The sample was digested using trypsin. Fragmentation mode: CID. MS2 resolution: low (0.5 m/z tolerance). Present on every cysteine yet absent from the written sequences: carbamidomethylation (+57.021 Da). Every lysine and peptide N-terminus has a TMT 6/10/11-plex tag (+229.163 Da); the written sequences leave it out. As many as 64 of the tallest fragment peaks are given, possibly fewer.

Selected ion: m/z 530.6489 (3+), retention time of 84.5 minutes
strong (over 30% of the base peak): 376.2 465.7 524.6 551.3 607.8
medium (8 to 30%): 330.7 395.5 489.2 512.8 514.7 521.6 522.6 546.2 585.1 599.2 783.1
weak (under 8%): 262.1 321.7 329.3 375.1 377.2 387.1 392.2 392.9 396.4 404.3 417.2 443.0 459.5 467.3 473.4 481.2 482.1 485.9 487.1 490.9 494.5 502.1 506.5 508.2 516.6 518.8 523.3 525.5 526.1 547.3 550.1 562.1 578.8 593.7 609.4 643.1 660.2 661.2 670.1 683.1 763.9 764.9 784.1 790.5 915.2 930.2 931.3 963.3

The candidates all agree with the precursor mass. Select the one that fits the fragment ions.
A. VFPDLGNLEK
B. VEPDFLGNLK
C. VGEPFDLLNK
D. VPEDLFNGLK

D
The b and y ion matches total 3 for A, 8 for B, 2 for C and 10 for D.

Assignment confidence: 99%
Ion assignments:
376.2: y1
489.2: y2
546.2: y3
660.2: y4
330.7: y4 2+
404.3: y5 2+
392.2: b5 2+
465.7: b6 2+
551.3: b8 2+
607.8: b9 2+
599.2: b9-H2O 2+ or b9-NH3 2+
524.6: parent-H2O 3+
377.2: y1 isotope
547.3: y3 isotope
661.2: y4 isotope